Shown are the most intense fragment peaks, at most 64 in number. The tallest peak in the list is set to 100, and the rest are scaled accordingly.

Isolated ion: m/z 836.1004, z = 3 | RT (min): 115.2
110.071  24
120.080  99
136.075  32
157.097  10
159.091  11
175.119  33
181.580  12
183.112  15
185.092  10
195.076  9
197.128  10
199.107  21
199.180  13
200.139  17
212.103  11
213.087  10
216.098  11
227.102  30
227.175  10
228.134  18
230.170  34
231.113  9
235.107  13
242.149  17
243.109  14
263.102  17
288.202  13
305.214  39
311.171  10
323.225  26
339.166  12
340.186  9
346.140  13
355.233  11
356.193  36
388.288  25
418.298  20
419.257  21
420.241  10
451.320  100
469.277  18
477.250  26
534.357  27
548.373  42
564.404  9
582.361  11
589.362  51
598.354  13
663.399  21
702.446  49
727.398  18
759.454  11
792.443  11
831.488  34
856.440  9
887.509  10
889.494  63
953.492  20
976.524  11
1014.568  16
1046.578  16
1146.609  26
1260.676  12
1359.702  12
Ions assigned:
m/z 451.320: y1
m/z 598.354: y2
m/z 727.398: y3
m/z 856.440: y4
m/z 953.492: y5
m/z 477.250: y5^2
m/z 227.175: b2
m/z 355.233: b3
m/z 469.277: b4
m/z 582.361: b5
m/z 534.357: y2-CH4SO
m/z 663.399: y3-CH4SO
m/z 792.443: y4-CH4SO
m/z 889.494: y5-CH4SO
m/z 976.524: y6-CH4SO
m/z 199.180: a2
m/z 356.193: int. LQN
m/z 120.080: imm. F
m/z 305.214: tag ion
Possible peptides:
1. ILQNIQVFDFTFSPEEM(+15.99)K(+304.21) - 99%
Chemical formula: C109[13C]7H177N23[15N]2O34S | Calculated mass: 2505.2786 Da | Error: +0.3 ppm | Explained intensity: 40% | Protein: Aldo-keto reductase family 1 member A1 (Akr1a1, Q9JII6) | Residues whose order the peaks leave open: Q6-S13

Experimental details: Source species: Mus musculus. Recorded for this sample: material: chondrocytes; extract: total protein (unenriched); fraction: 08. Digestion: trypsin. The instrument used was Orbitrap Fusion Lumos.